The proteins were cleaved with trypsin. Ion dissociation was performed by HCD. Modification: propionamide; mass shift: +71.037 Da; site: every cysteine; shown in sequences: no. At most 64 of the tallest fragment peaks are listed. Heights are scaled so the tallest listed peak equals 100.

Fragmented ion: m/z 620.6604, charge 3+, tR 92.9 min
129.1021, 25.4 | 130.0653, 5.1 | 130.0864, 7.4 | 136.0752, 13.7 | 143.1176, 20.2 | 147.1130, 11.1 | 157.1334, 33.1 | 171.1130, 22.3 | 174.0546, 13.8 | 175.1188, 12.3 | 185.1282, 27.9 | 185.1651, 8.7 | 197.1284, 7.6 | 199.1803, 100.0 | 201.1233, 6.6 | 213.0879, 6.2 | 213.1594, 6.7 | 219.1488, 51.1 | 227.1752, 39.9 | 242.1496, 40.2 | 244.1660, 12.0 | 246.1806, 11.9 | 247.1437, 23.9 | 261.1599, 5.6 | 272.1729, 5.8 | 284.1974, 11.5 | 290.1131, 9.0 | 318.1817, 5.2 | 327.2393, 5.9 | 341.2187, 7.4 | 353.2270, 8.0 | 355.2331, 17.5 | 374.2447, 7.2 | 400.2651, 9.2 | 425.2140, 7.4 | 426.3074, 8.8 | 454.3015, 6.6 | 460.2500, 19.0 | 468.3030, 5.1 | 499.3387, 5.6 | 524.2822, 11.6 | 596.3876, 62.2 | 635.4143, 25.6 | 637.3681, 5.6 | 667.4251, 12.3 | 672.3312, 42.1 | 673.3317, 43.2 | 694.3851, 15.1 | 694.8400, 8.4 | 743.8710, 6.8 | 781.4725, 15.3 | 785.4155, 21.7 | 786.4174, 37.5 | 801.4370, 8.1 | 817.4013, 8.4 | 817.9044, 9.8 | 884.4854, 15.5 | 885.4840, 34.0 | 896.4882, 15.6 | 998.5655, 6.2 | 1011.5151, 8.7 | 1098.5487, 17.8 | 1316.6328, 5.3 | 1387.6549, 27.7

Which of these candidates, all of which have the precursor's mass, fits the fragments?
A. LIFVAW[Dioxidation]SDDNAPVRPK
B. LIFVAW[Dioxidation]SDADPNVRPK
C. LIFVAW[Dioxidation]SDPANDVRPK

A, which is LIFVAW[Dioxidation]SDDNAPVRPK. In terms of matched b and y ions, the counts are 16 for A, 13 for B and 13 for C.

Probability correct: 0.90
Fragment matches: y1-H2O at 129.1021 | y1-NH3 at 130.0864 | y1 at 147.1130 | a2 at 199.1803 | b2 at 227.1752 | y2 at 244.1660 | internal-FVA at 318.1817 | internal-PVR at 353.2270 | b3 at 374.2447 | y3 at 400.2651 | y4 at 499.3387 | y5 at 596.3876 | y6 at 667.4251 | y13^2+ at 743.8710 | y7 at 781.4725 | y14^2+ at 817.4013 | y14^2+ iso1 at 817.9044 | y8 at 896.4882 | y9 at 1011.5151 | y10 at 1098.5487 | y11 at 1316.6328 | y12 at 1387.6549